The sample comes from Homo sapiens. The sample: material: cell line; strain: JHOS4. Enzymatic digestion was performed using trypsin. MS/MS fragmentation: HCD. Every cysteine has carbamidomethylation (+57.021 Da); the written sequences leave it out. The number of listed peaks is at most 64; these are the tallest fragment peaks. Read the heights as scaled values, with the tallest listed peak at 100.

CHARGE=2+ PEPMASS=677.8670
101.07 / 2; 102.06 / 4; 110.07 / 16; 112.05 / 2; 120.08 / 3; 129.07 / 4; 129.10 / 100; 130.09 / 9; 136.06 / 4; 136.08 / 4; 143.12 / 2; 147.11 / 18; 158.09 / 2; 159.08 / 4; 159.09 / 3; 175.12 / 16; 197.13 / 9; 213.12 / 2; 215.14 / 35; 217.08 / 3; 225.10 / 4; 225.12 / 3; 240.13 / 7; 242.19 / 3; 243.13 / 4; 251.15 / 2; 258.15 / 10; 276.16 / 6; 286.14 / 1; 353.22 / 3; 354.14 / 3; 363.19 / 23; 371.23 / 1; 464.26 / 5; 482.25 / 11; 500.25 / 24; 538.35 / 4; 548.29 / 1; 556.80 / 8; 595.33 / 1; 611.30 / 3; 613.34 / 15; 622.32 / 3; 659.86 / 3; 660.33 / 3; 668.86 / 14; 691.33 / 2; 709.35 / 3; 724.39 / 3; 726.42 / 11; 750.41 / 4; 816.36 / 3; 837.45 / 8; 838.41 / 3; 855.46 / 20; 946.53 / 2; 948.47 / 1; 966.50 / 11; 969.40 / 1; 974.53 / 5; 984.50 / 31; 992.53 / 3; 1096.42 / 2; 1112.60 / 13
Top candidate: EIKEELLHSEK, 99%
Modifications: none
Chemical formula: C59H99N15O21
Calculated monoisotopic mass: 1353.7140 Da
Explained intensity: 78%
Bond coverage: 9 of 10
Protein match: Probable ATP-dependent RNA helicase DDX56 (DDX56, Q9NY93)
Taxon: Homo sapiens
Observed mass: 1353.719 Da
Order taken from the database: E1-I2
Ion assignments: 102.06 a1, 110.07 H immonium, 129.10 y1-H2O, 130.09 y1-NH3, 147.11 y1, 215.14 a2, 217.08 internal-SE, 225.10 internal-HS, 225.12 b2-H2O, 242.19 internal-IK, 243.13 b2, 251.15 internal-LH, 258.15 y2-H2O, 276.16 y2, 353.22 b3-H2O, 354.14 internal-HSE, 363.19 y3, 371.23 b3, 500.25 y4, 548.29 y9-NH3²⁺, 556.80 y9²⁺, 611.30 b5-H2O, 613.34 y5, 668.86 precursor-H2O²⁺, 724.39 b6-H2O, 726.42 y6, 837.45 y7-H2O, 855.46 y7, 966.50 y8-H2O, 974.53 b8-H2O, 984.50 y8, 1112.60 y9